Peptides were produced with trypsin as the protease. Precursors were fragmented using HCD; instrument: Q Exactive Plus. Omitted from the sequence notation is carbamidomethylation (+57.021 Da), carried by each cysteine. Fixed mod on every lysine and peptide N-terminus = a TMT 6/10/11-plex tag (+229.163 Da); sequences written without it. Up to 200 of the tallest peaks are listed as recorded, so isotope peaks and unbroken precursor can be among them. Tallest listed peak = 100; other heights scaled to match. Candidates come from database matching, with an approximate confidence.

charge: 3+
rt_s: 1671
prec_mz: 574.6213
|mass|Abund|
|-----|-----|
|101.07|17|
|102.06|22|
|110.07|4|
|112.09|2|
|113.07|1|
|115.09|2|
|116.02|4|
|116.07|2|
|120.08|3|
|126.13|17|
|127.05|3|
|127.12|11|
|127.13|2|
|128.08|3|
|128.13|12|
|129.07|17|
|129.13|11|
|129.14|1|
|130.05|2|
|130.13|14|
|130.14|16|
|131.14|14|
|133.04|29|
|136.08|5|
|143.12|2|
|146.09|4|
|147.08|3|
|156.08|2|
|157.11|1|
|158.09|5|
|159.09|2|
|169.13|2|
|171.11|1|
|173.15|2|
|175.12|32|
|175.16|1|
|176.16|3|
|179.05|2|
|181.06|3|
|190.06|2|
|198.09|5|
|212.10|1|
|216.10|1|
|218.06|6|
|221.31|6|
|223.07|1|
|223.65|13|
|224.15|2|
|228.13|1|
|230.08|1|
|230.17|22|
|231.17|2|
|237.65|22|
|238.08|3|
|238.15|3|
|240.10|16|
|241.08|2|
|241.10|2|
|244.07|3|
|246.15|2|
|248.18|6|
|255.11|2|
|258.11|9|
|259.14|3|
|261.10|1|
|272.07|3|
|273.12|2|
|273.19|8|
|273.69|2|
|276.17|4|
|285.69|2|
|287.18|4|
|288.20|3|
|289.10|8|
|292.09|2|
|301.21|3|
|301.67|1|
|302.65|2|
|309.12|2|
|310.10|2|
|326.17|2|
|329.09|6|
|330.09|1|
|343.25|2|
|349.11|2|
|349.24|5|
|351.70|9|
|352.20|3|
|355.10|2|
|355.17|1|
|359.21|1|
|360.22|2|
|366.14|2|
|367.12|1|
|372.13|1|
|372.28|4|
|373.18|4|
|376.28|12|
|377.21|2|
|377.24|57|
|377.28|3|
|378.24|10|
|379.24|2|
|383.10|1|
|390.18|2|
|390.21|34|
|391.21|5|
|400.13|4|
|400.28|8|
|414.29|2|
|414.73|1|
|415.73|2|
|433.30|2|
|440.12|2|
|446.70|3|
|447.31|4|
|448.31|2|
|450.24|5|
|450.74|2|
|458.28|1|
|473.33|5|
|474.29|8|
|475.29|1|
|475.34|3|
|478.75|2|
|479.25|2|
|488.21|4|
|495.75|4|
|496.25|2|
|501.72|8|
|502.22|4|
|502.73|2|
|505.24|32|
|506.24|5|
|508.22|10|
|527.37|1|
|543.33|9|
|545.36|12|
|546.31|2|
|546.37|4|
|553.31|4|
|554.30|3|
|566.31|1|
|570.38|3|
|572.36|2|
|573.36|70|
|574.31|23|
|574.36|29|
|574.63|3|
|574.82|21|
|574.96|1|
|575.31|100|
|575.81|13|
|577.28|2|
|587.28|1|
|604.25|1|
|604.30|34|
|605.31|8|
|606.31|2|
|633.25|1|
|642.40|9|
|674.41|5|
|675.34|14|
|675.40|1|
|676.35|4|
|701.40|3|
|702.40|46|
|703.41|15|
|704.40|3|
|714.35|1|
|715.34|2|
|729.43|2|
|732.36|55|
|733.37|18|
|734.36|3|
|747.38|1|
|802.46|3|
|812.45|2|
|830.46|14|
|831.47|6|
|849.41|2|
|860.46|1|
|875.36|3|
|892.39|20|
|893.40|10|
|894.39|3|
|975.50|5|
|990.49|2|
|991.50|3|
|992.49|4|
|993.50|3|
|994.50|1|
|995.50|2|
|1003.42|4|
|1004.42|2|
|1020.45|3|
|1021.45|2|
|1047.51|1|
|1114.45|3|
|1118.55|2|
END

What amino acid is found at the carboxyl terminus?
It is arginine (R).

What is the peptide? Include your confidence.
{"FPVEQCGAVDNTR": "firm"}

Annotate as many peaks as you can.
{"101.07": "Imm-Q", "102.06": "Imm-E", "112.09": "Imm-R-NH3", "120.08": "Imm-F", "126.13": "tag reporter", "127.12": "tag reporter", "127.13": "tag reporter", "128.13": "tag reporter", "129.07": "internal-GA", "129.13": "tag reporter", "129.14": "tag reporter", "130.13": "tag reporter", "130.14": "tag reporter", "131.14": "tag reporter", "133.04": "Imm-C(cam)", "143.12": "internal-AV-CO", "157.11": "y1-H2O", "158.09": "y1-NH3", "171.11": "internal-AV", "175.12": "y1", "190.06": "internal-CG-CO", "198.09": "internal-NT-H2O", "216.10": "internal-NT", "218.06": "internal-CG", "228.13": "internal-GAV", "230.08": "internal-DN", "230.17": "whole tag", "231.17": "whole tag 13C", "240.10": "internal-EQ-H2O", "241.10": "internal-EQ-H2O 13C", "258.11": "internal-EQ", "259.14": "y2-NH3", "261.10": "internal-QC-CO", "276.17": "y2", "289.10": "internal-QC", "302.65": "y5++", "326.17": "internal-PVE", "349.24": "a1", "373.18": "y3-NH3", "377.24": "b1", "378.24": "b1 13C", "379.24": "b1 13C2", "390.21": "y3", "391.21": "y3 13C", "446.70": "y8++", "474.29": "b2", "475.29": "b2 13C", "488.21": "y4-NH3", "501.72": "y9-H2O++", "502.22": "y9-H2O++ 13C", "502.73": "y9-H2O++ 13C2", "505.24": "y4", "506.24": "y4 13C", "545.36": "a3", "546.37": "a3 13C", "587.28": "y5-NH3", "604.30": "y5", "605.31": "y5 13C", "606.31": "y5 13C2", "674.41": "a4", "675.34": "y6", "676.35": "y6 13C", "702.40": "b4", "703.41": "b4 13C", "704.40": "b4 13C2", "714.35": "y7-H2O", "715.34": "y7-NH3", "732.36": "y7", "733.37": "y7 13C", "802.46": "a5", "812.45": "b5-H2O", "830.46": "b5", "831.47": "b5 13C", "875.36": "y8-NH3", "892.39": "y8", "893.40": "y8 13C", "990.49": "b6", "1003.42": "y9-NH3", "1004.42": "y9-NH3 13C", "1020.45": "y9", "1021.45": "y9 13C", "1047.51": "b7", "1118.55": "b8"}
Probably co-isolated: AIIDSMDR, charge 2, m/z 575.31; its peaks: b2 414.29, y4 508.22, b4 642.40, y7 849.41, b7 975.50